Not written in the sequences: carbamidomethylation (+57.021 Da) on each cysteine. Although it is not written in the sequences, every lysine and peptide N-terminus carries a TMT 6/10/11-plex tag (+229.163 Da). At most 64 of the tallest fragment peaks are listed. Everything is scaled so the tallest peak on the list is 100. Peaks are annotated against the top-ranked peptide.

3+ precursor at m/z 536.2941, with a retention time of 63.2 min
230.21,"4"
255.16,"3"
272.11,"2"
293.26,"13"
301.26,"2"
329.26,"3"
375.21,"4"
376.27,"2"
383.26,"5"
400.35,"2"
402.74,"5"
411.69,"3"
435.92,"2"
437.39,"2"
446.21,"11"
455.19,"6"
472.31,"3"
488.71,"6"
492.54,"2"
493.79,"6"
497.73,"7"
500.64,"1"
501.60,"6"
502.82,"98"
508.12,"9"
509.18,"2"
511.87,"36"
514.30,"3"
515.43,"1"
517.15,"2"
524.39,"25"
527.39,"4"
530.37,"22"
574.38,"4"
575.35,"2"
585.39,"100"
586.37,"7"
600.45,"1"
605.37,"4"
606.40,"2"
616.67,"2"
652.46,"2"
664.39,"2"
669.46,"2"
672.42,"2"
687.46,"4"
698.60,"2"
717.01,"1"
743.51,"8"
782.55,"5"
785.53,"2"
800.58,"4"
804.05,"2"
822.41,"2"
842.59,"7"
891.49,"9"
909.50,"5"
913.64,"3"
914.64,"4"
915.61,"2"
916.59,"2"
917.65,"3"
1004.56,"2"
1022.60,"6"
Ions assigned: 375.21 = y3 +TVR; 585.39 = y5 +PI; 293.26 = y5 2+; 698.60 = y6 +I; 785.53 = y7 +S; 842.59 = y8 +G; 472.31 = y9 2+ +T; 508.12 = y10 2+ +A; 664.39 = b4; 822.41 = b6 +TG; 909.50 = b7 +S; 1022.60 = b8 +I; 511.87 = b8 2+; 402.74 = b6-H2O 2+; 891.49 = b7-H2O; 502.82 = b8-H2O 2+; 446.21 = b2 or b7-H2O 2+; 530.37 = p-H2O 3+; 586.37 = y5 iso1
Putative peptide: ESM(+15.99)ATGSIPITVR
Est. probability: 0.99
Elemental formula: C65[13C]4H120N17[15N]O23S
Share of listed intensity explained: 68%
Cleavages seen: 7 of 12
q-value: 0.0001
Source protein: DNA replication licensing factor MCM2 (MCM2, P49736)
Species: Homo sapiens
Residues the ladder does not order: E1-M3, P9-I10, T11-R13

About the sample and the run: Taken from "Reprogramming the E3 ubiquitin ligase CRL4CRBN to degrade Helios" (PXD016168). Sample species: Homo sapiens. Sample conditions: run type: fraction series; strain: Jurkat; material: cells; health: T-cell acute lymphoblastic leukemia cell line; time: 4 hours; tmt channels: vehicle (DMSO) x3, ALV1 1 µM, ALV2 1 µM; fraction: 12. Enzymatic digestion was performed using trypsin. Run on Orbitrap Fusion Lumos, fragmented with CID. Fragment tolerance: 0.5 m/z.